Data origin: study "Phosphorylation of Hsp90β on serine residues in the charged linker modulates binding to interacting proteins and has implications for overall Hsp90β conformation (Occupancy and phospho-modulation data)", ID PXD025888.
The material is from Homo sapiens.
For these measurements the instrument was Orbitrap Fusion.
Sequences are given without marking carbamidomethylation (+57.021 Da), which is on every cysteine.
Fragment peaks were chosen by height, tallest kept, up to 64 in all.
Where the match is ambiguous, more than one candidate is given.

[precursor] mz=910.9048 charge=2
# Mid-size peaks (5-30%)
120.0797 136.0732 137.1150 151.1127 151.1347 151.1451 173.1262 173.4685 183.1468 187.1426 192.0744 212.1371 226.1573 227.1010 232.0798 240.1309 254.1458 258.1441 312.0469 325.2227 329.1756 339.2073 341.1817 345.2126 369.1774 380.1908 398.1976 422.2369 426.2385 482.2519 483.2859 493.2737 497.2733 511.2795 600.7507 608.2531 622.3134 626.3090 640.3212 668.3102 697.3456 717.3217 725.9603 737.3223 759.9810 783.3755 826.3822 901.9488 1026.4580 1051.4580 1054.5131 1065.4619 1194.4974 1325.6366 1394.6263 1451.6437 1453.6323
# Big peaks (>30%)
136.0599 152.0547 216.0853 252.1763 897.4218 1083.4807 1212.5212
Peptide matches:
* ASLGS(+79.97)LEGEAEAEASSPK(+8.01) [high]
Elemental formula: C65[13C]6H118N17[15N]2O34P | Monoisotopic mass: 1819.7968 Da | Precursor mass error: -1.0 ppm | Explained intensity: 47% | Protein match: Neuroblast differentiation-associated protein AHNAK (AHNAK, Q09666) | Protein's organism: Homo sapiens | Neutral mass: 1819.795 Da | Residues whose order the peaks leave open: A1-G4, S5-L6, P17-K18
Fragment assignments: 252.1763 y2; 339.2073 y3; 426.2385 y4; 497.2733 y5; 626.3090 y6; 697.3456 y7; 826.3822 y8; 897.4218 y9; 1026.4580 y10; 1083.4807 y11; 1212.5212 y12; 329.1756 b4; 137.1150 y1-H2O; 1065.4619 y11-H2O; 1194.4974 y12-H2O; 1394.6263 y14-H3PO4; 1451.6437 y15-H3PO4; 254.1458 b3-H2O; 398.1976 b5-H3PO4; 511.2795 b6-H3PO4; 640.3212 b7-H3PO4; 240.1309 int SLG-H2O; 258.1441 int SLG